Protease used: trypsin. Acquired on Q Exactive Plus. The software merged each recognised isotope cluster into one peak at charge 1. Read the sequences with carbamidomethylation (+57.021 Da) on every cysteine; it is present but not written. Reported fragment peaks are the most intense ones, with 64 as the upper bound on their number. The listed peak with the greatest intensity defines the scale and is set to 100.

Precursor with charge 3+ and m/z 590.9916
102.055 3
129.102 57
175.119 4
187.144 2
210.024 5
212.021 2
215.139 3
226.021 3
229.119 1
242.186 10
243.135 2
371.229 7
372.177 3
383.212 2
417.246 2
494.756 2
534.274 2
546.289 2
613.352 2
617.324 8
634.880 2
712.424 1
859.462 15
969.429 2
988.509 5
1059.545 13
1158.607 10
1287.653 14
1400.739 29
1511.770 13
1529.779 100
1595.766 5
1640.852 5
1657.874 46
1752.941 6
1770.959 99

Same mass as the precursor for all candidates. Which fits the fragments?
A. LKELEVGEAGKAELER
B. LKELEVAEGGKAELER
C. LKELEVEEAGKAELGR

The answer is B.

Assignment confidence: 0.99
Labelled peaks: 102.055 [imm E], 175.119 [y1], 215.139 [internal-EL-CO], 229.119 [internal-EV], 242.186 [b2], 243.135 [internal-EL], 371.229 [b3], 372.177 [internal-ELE], 417.246 [y3], 494.756 [y9 2+], 546.289 [y4], 613.352 [b5], 617.324 [y5], 712.424 [b6], 859.462 [y8], 988.509 [y9], 1059.545 [y10], 1158.607 [y11], 1287.653 [y12], 1400.739 [y13], 1511.770 [y14-H2O], 1529.779 [y14], 1640.852 [y15-NH3], 1657.874 [y15], 1770.959 [p]